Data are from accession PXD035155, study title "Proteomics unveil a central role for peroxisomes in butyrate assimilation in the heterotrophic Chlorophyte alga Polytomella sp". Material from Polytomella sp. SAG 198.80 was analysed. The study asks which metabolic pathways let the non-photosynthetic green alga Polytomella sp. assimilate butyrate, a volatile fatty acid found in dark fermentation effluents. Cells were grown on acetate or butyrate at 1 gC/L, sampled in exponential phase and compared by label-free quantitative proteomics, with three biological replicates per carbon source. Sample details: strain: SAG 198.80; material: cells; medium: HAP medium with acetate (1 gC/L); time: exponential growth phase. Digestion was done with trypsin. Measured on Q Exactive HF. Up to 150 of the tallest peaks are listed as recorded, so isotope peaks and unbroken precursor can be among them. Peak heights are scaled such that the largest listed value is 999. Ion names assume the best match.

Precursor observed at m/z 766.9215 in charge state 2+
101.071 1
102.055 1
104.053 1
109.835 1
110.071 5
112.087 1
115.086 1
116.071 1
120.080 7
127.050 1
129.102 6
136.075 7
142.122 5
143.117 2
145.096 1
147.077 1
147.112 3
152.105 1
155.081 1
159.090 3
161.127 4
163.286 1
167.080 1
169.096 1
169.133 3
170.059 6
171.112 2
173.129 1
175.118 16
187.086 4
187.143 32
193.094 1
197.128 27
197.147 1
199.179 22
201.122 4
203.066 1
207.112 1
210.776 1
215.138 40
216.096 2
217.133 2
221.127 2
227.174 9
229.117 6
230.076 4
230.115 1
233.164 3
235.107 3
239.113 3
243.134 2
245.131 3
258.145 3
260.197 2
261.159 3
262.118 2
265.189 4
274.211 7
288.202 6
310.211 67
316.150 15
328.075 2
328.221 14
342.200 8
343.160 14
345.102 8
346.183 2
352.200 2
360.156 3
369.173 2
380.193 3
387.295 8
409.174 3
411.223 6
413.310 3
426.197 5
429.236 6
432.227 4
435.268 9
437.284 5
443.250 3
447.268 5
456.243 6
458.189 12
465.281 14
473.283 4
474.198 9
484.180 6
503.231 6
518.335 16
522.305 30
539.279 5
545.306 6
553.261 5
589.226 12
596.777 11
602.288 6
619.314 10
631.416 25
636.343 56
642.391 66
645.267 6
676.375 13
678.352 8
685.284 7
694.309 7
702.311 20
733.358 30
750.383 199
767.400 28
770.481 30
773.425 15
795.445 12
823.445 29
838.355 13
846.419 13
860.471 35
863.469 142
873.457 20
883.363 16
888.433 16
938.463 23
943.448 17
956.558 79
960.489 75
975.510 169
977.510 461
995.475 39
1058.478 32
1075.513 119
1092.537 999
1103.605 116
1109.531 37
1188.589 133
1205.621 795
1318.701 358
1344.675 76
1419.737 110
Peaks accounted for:
  175.12 y1 +R
  288.20 y2 +I
  435.27 y3 +F
  522.31 y4 +S
  636.34 y5 +N
  750.38 y6 +N
  863.47 y7 +L
  977.51 y8 +N
  1092.54 y9 +D
  1205.62 y10 +I
  1318.70 y11 +I
  215.14 b2 +IT
  328.22 b3 +I
  619.31 y5-NH3
  733.36 y6-NH3
  960.49 y8-NH3
  1075.51 y9-NH3
  1188.59 y10-NH3
  197.13 b2-H2O
  310.21 b3-H2O
  187.14 a2
  199.18 internal II-CO
  201.12 internal ID-CO
  207.11 internal SF-CO
  227.17 internal II
  229.12 internal ID
  230.08 internal DN
  233.16 internal FI-CO
  235.11 internal SF
  261.16 internal FI
  342.20 internal IID
  343.16 internal IDN
  443.25 internal TIID
  456.24 internal IIDN
  112.09 immonium R-NH3
  120.08 immonium F
Candidate sequences:
  ITIIDNLNNSFIR | 0.99
Mods: none
Formula: C68H113N19O21
Share of listed intensity explained: 73%
Backbone bonds with an ion: 11 of 12
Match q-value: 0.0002
From protein: UDP-glucose 4-epimerase (PPAR00522_LOCUS15270, A0A7S0YIF0)
Position in protein: 33-45
Order taken from the database: I1-T2